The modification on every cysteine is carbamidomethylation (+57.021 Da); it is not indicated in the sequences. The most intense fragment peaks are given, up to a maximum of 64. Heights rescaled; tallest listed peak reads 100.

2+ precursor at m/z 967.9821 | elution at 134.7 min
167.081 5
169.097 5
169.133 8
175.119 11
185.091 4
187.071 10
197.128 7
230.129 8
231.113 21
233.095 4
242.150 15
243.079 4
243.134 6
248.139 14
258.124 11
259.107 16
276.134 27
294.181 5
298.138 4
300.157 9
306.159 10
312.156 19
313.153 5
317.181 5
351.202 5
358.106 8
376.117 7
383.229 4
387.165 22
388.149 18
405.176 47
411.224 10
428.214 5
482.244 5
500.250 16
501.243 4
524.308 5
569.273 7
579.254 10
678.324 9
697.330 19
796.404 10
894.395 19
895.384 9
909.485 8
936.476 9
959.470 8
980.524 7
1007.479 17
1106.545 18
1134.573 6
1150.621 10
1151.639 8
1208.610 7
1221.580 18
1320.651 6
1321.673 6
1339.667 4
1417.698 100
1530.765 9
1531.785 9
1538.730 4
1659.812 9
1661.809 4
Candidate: QFELPVDVISEVGSEMR, 99%
PTMs: none
Formula: C84H135N21O29S
Calculated monoisotopic mass: 1933.9455 Da
Precursor error: +2.1 ppm
Matched intensity: 64%
Cleavages seen: 12 of 16
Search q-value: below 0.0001
Protein match: Glutamine--fructose-6-phosphate aminotransferase [isomerizing] (glmS, Q5LL87)
Protein positions: 316-332
Organism: Ruegeria pomeroyi
Measured neutral mass: 1933.950 Da
Residues the ladder does not order: Q1-F2, S10-E11, G13-E15
Ions assigned:
169.13 → int PV-28
175.12 → y1
197.13 → int PV
243.13 → int EL
248.14 → a2
258.12 → b2-18
259.11 → b2-17
276.13 → b2
306.16 → y2
312.16 → int PVD
387.17 → b3-18
388.15 → b3-17
405.18 → b3
411.22 → int PVDV
500.25 → b4-18
524.31 → int PVDVI
579.25 → y5
678.32 → y6
894.40 → y8
959.47 → precursor-17^2
1007.48 → y9
1106.55 → y10
1221.58 → y11
1320.65 → y12
1339.67 → b12-17
1417.70 → y13
1530.77 → y14
1659.81 → y15
Probably co-isolated: GELQPGGTIVEGTAGNTGIGLALVGASMGFK, charge 3, m/z 968.17; its peaks: b2 187.07, y2 294.18, b3 300.16, y3 351.20, b4 428.21, y4 482.24, y5 569.27, y7 697.33, y8 796.40, y9 909.49, y10 980.52, y12 1150.62

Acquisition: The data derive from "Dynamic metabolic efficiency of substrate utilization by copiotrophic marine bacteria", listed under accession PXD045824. Species listed for the study: Alteromonas macleodii and Ruegeria pomeroyi DSS-3. Sample details: strain: DSS-3; material: cells; medium: glucose + acetate. Digestion enzyme: trypsin. Spectra were acquired on Orbitrap Fusion.